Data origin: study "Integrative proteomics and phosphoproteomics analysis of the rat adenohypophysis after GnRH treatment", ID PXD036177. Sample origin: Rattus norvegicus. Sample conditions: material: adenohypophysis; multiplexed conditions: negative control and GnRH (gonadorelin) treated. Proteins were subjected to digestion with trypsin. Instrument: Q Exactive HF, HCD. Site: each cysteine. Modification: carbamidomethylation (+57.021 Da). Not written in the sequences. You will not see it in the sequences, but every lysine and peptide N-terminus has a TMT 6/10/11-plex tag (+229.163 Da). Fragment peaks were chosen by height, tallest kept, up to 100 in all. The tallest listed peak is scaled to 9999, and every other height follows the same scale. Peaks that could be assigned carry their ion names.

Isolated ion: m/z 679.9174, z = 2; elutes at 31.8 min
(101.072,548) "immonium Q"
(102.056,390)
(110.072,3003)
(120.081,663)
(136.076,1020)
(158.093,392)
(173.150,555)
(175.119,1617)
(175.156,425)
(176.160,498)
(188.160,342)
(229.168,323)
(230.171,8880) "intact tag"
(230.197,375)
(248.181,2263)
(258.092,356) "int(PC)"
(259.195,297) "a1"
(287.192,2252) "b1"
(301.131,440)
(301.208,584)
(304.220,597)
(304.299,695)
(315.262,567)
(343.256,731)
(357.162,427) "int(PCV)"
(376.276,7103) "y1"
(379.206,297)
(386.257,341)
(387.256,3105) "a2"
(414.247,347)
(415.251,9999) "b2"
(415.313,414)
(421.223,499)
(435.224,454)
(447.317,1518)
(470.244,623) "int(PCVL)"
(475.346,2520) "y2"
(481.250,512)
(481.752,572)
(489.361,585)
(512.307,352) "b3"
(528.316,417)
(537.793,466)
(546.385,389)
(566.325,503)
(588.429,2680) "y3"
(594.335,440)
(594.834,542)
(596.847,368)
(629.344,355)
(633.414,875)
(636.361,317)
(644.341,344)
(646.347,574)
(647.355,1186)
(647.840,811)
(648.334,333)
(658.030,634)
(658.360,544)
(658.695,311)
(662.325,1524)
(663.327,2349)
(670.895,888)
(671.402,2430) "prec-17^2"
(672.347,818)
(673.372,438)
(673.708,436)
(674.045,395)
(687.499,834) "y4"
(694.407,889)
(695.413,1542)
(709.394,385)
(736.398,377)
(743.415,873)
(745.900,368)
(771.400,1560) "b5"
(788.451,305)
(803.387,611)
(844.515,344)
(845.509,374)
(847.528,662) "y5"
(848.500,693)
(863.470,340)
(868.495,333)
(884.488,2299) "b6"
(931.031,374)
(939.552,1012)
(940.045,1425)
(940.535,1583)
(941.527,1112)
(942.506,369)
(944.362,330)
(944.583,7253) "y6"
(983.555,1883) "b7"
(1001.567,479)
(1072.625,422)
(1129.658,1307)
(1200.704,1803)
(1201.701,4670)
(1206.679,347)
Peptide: GQPCVLVK, 99%
Monoisotopic mass: 1357.8157 Da
Cleavages seen: 7 of 7
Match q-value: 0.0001
Measured neutral mass: 1357.820 Da